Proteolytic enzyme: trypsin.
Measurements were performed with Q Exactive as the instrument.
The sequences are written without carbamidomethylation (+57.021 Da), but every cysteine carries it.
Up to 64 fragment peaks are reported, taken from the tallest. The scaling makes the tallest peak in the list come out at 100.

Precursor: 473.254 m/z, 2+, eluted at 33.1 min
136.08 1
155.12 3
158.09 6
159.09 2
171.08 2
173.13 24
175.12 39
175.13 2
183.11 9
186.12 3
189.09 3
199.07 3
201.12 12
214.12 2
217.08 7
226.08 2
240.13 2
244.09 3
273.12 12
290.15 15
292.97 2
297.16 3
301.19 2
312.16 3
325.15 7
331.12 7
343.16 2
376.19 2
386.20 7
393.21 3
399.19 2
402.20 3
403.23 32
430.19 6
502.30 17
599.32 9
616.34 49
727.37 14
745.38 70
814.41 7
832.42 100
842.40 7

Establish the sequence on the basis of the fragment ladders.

The precursor appears at m/z 473.254 with charge 2+; its neutral mass is 944.493 Da.

The y series is read from the C-terminus and starts from water plus a proton (19.018):
y1 175.12: +156.10 = R
y2 290.15: +115.03 = D
y3 403.23: +113.08 = L/I
y4 502.30: +99.07 = V
y5 616.34: +114.04 = N
y6 745.38: +129.04 = E
y7 832.42: +87.04 = S
Mass difference, last y ion to MH+: 113.08 = L/I

Peptide matched to the spectrum: LSENVIDR, computed mass 944.493 Da. Telling L from I takes more than these masses.

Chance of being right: 0.99
Peak assignments: 158.09 y1-NH3, 173.13 a2, 175.12 y1, 183.11 b2-H2O, 186.12 NV-CO internal, 189.09 SE-CO internal, 199.07 SE-H2O internal, 201.12 b2, 214.12 NV internal, 217.08 SE internal, 226.08 EN-H2O internal, 244.09 EN internal, 273.12 y2-NH3, 290.15 y2, 312.16 b3-H2O, 325.15 ENV-H2O internal, 331.12 SEN internal, 343.16 ENV internal, 386.20 y3-NH3, 403.23 y3, 430.19 SENV internal, 502.30 y4, 599.32 y5-NH3, 616.34 y5, 727.37 y6-H2O, 745.38 y6, 814.41 y7-H2O, 832.42 y7